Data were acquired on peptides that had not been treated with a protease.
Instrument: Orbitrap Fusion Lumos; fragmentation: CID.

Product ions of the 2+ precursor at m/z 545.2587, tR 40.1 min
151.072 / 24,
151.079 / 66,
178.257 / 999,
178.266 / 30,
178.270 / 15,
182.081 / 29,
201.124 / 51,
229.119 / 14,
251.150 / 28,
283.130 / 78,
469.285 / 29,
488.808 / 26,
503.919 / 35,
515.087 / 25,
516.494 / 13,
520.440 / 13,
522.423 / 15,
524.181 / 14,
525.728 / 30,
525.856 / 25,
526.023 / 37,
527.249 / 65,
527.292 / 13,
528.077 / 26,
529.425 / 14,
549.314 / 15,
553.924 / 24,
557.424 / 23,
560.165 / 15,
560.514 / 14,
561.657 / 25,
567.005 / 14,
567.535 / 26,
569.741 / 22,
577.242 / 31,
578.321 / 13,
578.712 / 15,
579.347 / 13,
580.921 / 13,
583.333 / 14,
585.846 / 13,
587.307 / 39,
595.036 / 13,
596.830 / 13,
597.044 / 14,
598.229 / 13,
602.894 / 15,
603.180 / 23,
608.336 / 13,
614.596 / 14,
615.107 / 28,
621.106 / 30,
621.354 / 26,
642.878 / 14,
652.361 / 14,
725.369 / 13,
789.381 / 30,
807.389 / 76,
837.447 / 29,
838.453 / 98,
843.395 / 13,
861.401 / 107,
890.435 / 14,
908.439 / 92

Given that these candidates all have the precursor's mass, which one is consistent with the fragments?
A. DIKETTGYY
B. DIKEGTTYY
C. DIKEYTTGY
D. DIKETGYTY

Candidate D, DIKETGYTY.

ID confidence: 99%
Ion assignments:
| m/z | ion |
|---|---|
| 182.081 | y1 |
| 201.124 | a2 |
| 229.119 | b2 |
| 283.130 | y2 |
| 587.307 | b5 |
| 789.381 | b7-H2O |
| 807.389 | b7 |
| 843.395 | y7-H2O |
| 861.401 | y7 |
| 890.435 | b8-H2O |
| 908.439 | b8 |